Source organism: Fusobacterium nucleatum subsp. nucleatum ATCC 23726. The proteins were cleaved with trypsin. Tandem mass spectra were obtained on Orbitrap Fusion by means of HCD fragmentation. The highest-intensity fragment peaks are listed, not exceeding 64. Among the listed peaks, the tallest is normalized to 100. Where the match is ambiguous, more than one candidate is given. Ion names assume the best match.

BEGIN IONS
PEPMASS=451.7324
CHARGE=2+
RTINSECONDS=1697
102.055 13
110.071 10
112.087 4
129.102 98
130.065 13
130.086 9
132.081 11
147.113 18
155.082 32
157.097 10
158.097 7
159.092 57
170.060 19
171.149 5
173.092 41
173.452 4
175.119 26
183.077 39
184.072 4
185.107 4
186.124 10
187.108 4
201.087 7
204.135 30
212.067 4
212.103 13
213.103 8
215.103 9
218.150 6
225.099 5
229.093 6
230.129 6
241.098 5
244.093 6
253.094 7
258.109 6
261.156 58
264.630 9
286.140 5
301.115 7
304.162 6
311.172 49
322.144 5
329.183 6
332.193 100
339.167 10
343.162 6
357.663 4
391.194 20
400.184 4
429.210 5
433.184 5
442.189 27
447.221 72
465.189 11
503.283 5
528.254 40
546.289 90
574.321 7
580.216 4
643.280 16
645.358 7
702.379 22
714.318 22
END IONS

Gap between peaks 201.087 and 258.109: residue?
The step is 57.022; glycine (G) has residue mass 57.021 and matches it.

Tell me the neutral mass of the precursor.
901.450 Da, obtained as 2 × (m/z − 1.00728).

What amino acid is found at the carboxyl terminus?
K, that is, lysine.

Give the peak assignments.
- a1, 102.055
- y1-H2O, 129.102
- y1-NH3, 130.086
- y1, 147.113
- GV internal, 157.097
- a2, 173.092
- b2-H2O, 183.077
- y2-H2O, 186.124
- y2-NH3, 187.108
- b2, 201.087
- y2, 204.135
- VD internal, 215.103
- DAG internal, 244.093
- b3, 258.109
- y3, 261.156
- VDA internal, 286.140
- DAGG internal, 301.115
- y4, 332.193
- b4-H2O, 339.167
- VDAG internal, 343.162
- y5-H2O, 429.210
- y5, 447.221
- y6, 546.289
- y7, 645.358
- y8, 702.379

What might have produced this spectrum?
EAGVVDAGGK
P(correct): 0.99

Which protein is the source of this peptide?
DAK2 domain fusion protein YloV (degV, D5REZ9), residues 184 to 193.

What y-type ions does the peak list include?
y1, y2, y3, y4, y5, y6, y7 and y8.

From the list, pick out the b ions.
b2 and b3.

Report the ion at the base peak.
mz=332.193; ion=y4; description=the last 4 residues (AGGK), charge 1+